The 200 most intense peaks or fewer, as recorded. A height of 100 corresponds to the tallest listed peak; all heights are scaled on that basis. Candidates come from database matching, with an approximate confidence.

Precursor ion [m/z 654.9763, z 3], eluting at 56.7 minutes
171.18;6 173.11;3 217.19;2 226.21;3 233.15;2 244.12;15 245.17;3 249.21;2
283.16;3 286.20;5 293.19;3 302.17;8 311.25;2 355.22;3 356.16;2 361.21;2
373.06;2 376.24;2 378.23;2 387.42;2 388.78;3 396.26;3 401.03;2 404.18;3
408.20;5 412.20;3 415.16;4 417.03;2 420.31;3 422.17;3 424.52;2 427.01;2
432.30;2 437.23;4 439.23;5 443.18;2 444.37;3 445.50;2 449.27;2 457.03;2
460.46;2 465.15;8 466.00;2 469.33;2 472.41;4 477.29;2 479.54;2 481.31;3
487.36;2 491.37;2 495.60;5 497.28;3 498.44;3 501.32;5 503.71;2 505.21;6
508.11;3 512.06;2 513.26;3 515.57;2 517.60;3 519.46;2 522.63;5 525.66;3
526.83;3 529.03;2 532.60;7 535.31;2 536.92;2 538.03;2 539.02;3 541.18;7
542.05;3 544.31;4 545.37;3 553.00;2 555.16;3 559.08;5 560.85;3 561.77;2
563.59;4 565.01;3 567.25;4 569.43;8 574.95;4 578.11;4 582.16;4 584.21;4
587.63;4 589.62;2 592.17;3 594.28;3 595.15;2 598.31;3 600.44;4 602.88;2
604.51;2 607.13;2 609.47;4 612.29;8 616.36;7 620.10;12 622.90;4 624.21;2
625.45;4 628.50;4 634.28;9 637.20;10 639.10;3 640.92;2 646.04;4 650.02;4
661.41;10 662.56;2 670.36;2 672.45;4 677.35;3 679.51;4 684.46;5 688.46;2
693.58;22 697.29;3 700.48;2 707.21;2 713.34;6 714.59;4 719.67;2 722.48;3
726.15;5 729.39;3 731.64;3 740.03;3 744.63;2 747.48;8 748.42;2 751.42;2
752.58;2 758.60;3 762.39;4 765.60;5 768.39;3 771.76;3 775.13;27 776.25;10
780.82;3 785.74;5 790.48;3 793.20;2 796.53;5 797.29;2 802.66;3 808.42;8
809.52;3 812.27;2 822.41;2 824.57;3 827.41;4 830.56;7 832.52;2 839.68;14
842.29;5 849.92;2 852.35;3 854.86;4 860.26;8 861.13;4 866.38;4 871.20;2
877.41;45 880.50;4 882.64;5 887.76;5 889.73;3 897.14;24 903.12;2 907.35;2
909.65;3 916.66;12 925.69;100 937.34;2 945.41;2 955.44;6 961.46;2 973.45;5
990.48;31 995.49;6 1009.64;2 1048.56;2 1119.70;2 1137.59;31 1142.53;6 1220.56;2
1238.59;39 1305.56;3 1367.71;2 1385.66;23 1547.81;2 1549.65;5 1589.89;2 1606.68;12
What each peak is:
244.12,y(2)
501.32,y(4)
661.41,y(5)
877.41,y(7)
990.48,y(8)
1137.59,y(9)
569.43,y(9)^2
1238.59,y(10)
620.10,y(10)^2
1385.66,y(11)
693.58,y(11)^2
775.13,y(12)^2
839.68,y(13)^2
897.14,y(14)^2
925.69,y(15)^2
171.18,b(2)
286.20,b(3)
415.16,b(4)
973.45,b(8)
355.22,y(3)-18
916.66,y(15)-18^2
808.42,b(7)-18
662.56,y(5)+i
809.52,b(7)-18+i
Top candidate: IGDEYFTFITDC(cam)KEPK (prob. 0.99)
Monoisotopic mass: 1961.9081 Da | Precursor mass error: -0.5 ppm | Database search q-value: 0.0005 | Protein: T-complex protein 1 subunit gamma (CCT3, A0ABM5F486) | Protein positions: 355-370 | Organism: Pogona vitticeps | Neutral mass: 1961.907 Da | Residues whose order the peaks leave open: T10-D11, K13-E14, P15-K16

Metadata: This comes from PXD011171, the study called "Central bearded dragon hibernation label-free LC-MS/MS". Sampled organism(s): Pogona vitticeps. Protein digestion was performed with trypsin. The mass spectrometer was Orbitrap Fusion Lumos. Fragment masses are of low resolution, good to about 0.5 m/z.